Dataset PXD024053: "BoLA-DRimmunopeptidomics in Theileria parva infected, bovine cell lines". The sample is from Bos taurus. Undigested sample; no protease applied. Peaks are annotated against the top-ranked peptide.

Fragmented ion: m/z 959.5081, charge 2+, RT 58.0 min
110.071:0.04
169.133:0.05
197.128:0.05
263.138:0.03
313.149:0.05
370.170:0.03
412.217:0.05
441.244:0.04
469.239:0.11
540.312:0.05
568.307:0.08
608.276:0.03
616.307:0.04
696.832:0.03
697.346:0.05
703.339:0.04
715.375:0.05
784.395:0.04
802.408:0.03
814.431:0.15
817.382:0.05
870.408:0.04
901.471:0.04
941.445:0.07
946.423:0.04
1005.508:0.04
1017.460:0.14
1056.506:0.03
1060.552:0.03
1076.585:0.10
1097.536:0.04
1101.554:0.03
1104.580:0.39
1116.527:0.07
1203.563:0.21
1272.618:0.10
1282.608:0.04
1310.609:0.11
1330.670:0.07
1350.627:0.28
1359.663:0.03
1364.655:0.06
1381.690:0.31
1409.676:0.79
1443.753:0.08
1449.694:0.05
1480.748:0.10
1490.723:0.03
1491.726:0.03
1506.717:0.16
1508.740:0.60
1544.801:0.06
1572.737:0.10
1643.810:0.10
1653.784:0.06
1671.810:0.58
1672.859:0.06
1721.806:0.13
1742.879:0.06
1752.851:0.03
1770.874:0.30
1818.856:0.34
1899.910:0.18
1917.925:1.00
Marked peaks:
y(7): 814.431
b(9): 1005.508
a(10): 1076.585
b(10): 1104.580
b(12): 1330.670
b(13): 1443.753
b(14): 1544.801
b(15): 1672.859
Assignment: GSQQYRALTVPELTQQV
Confidence: probable
Runners-up: -
PTMs: none | Mass error: +3.2 ppm | Intensity explained: 12% | Bond coverage: 6 of 16 | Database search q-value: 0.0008 | Order taken from the database: G1-T9, P11-E12, Q16-V17
Probable second peptide in the scan: VPSQGVFSVAENGHVYVE (2+), giving b(2) 197.128, b(4) 412.217, b(5) 469.239, b(6) 568.307, y(6) 703.339, b(7) 715.375, b(8) 802.408, y(7) 817.382, b(9) 901.471, y(8) 946.423, y(9) 1017.460, b(11) 1101.554, y(10) 1116.527, y(11) 1203.563, b(13) 1272.618, y(12) 1350.627, b(14) 1409.676, y(13) 1449.694, y(14) 1506.717, b(15) 1508.740, b(16) 1671.810, y(16) 1721.806, b(17) 1770.874, y(17) 1818.856